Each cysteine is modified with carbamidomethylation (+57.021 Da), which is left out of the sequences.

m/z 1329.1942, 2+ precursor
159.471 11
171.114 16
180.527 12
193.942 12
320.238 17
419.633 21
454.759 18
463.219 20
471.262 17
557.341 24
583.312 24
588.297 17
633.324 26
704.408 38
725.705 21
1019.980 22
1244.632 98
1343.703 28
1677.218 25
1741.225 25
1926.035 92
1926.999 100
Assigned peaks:
y5+: 557.34
y6+: 704.41
y11+: 1244.63
y12+: 1343.70
y18+: 1926.04
b2+: 171.11
b6+: 633.32
YGLE internal: 463.22
PSGEVI internal: 583.31
Possible sequences: {"AVYGLEVPSGEVIVPAENEFPATIR": "90%"}
Modifications: none | Formula: C121H189N29O38 | Monoisotopic mass: 2656.3748 Da | Bonds covered: 7 of 24 | From protein: peptidylprolyl isomerase (MMYC01_204317, A0A175W8W5) | Protein positions: 8-32 | Species: Madurella mycetomatis | Cleavage: one end was not made by the enzyme | Residues whose order the peaks leave open: A1-V2, Y3-E6, P8-I13, P15-E19, P21-R25

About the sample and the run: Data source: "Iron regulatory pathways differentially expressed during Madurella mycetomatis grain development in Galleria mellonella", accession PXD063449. Species sampled: Madurella mycetomatis. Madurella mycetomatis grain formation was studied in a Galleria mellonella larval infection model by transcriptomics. The sample: strain: MM55; material: mycelia; treatment: iron limitation; time: 7 days; medium: iron-deplete yeast nitrogen base with glucose and glutamine, pH 6.5; extract: SDS lysate, FASP tryptic digest. Proteins were proteolysed with trypsin. Instrument used: Q Exactive. Fragmentation used: HCD.